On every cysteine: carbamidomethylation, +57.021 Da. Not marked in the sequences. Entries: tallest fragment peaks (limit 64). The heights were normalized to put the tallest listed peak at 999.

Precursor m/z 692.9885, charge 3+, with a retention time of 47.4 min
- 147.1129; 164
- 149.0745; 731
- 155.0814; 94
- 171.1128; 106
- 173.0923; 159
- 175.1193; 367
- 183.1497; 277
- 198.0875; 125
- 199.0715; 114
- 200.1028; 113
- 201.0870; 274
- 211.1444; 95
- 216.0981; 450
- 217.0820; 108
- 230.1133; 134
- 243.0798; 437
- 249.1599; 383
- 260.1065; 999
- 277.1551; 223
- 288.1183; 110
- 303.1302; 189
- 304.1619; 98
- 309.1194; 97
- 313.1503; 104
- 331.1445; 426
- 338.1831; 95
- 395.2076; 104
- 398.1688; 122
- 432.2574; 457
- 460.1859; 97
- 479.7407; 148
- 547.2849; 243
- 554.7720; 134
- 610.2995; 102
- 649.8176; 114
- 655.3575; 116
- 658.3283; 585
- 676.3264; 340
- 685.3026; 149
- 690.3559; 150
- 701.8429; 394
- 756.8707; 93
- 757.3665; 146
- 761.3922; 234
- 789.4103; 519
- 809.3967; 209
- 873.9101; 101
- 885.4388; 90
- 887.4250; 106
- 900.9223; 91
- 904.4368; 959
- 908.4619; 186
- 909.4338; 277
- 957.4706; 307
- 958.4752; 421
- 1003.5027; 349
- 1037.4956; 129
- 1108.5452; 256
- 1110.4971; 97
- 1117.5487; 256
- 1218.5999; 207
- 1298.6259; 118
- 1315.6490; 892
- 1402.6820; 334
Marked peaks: 175.1193 is y1, 304.1619 is y2, 432.2574 is y3, 547.2849 is y4, 676.3264 is y5, 789.4103 is y6, 395.2076 is y6 2+, 904.4368 is y7, 1003.5027 is y8, 1117.5487 is y9, 1218.5999 is y10, 1315.6490 is y11, 658.3283 is y11 2+, 1402.6820 is y12, 701.8429 is y12 2+, 809.3967 is y14 2+, 873.9101 is y15 2+, 909.4338 is y16 2+, 260.1065 is b2, 331.1445 is b3, 460.1859 is b4, 1298.6259 is y11-NH3, 649.8176 is y11-NH3 2+, 756.8707 is y13-H2O 2+, 757.3665 is y13-NH3 2+, 900.9223 is y16-NH3 2+, 243.0798 is b2-NH3, 173.0923 is internal-AE-CO, 198.0875 is internal-SQ-H2O, 199.0715 is internal-ES-H2O, 200.1028 is internal-QA, 201.0870 is internal-AE, 216.0981 is internal-SQ, 217.0820 is internal-ES, 288.1183 is internal-AES, 303.1302 is internal-SQS, 313.1503 is internal-QSP
Top candidate: MQAESQSPTNVDLEDKER (confidence 0.99)
Modifications: none | Elemental formula: C83H137N25O35S | Calculated mass: 2075.9430 Da | Error: +0.3 ppm | Share of listed intensity explained: 68% | Bonds covered: 15 of 17 | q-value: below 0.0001 | Taxon: Mus musculus | Residues whose order the peaks leave open: M1-Q2, S5-Q6

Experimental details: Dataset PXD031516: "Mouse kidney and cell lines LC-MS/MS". Organism(s): Mus musculus. Sample conditions: genotype: wild type. Proteins were subjected to digestion with trypsin. Note that fragmentation was by HCD.